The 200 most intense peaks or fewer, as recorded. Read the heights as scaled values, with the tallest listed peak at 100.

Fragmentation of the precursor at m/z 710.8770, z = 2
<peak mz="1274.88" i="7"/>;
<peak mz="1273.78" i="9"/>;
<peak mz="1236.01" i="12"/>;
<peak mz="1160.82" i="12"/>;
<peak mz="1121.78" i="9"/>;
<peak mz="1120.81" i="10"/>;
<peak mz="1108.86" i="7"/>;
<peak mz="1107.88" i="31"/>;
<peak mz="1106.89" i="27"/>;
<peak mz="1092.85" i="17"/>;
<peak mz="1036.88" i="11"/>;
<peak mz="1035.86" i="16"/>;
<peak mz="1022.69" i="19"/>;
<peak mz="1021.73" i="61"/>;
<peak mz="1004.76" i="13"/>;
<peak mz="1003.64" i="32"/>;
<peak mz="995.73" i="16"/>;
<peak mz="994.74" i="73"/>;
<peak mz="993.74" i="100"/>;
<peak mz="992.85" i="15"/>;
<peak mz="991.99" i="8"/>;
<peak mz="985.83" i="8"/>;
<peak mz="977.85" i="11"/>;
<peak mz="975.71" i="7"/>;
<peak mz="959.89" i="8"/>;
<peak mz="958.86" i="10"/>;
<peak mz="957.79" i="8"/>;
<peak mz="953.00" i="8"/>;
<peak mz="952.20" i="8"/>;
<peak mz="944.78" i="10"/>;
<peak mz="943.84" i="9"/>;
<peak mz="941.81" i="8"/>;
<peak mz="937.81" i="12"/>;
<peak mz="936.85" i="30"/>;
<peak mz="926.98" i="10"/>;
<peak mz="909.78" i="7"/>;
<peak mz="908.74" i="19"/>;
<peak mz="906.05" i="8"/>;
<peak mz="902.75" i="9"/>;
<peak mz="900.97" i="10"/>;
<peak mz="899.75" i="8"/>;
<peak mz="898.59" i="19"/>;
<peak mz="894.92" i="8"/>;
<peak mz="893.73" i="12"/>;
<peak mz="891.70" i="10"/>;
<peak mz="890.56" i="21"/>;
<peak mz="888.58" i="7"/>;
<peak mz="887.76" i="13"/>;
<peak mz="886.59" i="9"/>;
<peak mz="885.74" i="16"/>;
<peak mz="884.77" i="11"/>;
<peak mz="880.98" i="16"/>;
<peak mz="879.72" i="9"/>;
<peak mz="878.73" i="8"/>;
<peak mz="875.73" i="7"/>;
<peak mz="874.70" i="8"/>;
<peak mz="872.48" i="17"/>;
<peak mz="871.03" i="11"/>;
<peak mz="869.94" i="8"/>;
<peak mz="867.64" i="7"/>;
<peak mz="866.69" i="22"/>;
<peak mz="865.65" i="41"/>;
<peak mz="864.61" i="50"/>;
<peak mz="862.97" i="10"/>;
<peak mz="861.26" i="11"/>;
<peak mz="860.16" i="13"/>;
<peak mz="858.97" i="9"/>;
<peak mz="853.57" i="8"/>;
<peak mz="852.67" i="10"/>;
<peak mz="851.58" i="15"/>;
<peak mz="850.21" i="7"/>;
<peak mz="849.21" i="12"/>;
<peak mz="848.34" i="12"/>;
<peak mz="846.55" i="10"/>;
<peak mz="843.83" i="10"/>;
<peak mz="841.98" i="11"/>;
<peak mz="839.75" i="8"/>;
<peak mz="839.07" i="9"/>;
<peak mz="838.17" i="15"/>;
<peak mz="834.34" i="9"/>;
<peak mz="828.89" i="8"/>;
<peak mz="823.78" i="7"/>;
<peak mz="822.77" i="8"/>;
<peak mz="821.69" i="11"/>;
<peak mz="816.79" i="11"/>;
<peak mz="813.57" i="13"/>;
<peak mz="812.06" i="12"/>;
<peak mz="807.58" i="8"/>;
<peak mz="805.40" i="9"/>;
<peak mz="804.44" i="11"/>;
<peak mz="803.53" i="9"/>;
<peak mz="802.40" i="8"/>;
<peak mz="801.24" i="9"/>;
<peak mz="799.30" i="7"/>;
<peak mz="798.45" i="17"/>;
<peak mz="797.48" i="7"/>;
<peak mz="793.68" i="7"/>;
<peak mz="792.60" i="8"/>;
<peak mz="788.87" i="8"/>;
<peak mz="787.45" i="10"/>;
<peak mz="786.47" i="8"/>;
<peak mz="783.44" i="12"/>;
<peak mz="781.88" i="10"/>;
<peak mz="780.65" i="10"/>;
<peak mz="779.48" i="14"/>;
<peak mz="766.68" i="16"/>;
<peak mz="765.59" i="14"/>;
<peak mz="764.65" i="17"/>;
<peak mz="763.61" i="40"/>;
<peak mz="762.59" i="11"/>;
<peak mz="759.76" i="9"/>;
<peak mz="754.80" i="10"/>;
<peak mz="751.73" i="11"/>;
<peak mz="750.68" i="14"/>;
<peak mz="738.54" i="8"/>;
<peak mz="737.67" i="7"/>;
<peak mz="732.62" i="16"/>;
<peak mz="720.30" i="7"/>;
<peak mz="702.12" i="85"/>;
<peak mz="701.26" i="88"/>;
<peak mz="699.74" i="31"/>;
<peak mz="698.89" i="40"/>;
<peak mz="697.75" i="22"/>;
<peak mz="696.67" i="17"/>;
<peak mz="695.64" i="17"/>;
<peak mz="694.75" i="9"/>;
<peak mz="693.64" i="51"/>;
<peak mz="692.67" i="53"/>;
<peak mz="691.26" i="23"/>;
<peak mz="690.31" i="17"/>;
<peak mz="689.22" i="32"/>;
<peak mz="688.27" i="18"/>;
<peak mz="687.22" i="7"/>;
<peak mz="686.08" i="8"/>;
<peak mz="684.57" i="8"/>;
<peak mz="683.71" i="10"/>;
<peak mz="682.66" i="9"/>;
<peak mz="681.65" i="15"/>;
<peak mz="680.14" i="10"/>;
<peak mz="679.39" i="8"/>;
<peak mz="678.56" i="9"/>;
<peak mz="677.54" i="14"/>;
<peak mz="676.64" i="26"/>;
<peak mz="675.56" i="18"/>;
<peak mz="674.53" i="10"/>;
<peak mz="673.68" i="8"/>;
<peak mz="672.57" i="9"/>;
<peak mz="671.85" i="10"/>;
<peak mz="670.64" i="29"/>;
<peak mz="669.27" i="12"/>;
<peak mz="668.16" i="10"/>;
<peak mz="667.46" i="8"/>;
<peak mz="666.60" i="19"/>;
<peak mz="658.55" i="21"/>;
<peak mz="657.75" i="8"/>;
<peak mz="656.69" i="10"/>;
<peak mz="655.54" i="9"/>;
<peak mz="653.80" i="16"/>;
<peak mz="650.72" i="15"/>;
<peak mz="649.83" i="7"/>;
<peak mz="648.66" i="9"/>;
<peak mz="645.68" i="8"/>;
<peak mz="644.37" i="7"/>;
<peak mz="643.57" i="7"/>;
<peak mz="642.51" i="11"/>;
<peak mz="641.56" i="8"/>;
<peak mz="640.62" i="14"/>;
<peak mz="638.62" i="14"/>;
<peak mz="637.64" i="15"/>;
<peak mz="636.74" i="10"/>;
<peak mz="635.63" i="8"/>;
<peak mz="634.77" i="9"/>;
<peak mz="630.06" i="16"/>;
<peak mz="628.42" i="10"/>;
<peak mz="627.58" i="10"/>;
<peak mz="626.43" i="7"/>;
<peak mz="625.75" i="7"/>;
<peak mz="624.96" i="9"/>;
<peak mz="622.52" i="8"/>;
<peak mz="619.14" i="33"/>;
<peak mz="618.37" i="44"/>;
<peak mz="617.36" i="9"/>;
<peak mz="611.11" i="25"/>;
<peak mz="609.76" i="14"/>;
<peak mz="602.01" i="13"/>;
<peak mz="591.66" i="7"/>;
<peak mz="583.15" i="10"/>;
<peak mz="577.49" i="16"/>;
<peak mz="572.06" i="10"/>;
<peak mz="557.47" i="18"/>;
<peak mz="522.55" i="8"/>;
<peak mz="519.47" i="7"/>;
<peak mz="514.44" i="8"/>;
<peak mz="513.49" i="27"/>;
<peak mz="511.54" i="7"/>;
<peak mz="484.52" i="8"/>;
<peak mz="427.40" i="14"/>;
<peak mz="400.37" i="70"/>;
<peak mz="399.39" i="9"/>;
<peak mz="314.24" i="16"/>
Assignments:
| m/z | ion |
|---|---|
| 400.37 | y_4+ |
| 513.49 | y_5+ +L |
| 676.64 | y_6+ +Y |
| 763.61 | y_7+ +S |
| 864.61 | y_8+ +T |
| 557.47 | b_5+ |
| 658.55 | b_6+ +T |
| 1021.73 | b_9+ +SYL |
| 890.56 | b_8-H2O+ |
| 1003.64 | b_9-H2O+ |
| 514.44 | y_5+ iso1 |
| 677.54 | y_6+ iso1 |
| 764.65 | y_7+ iso1 |
| 891.70 | b_8-H2O+ iso1 |
| 1004.76 | b_9-H2O+ iso1 |
| 1022.69 | b_9+ iso1 |
Plausible peptides: {"SLQDLTSYLPGAR": "99%"}
Mods: none
Calculated mass: 1419.7358 Da
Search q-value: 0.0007
Residues whose order the peaks leave open: S1-L5, P10-R13

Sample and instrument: Derived from Selaginella moellendorffii. The proteins had been digested by trypsin. Measured on Orbitrap Fusion Lumos. The fragment scans are low resolution (about ±0.5 m/z).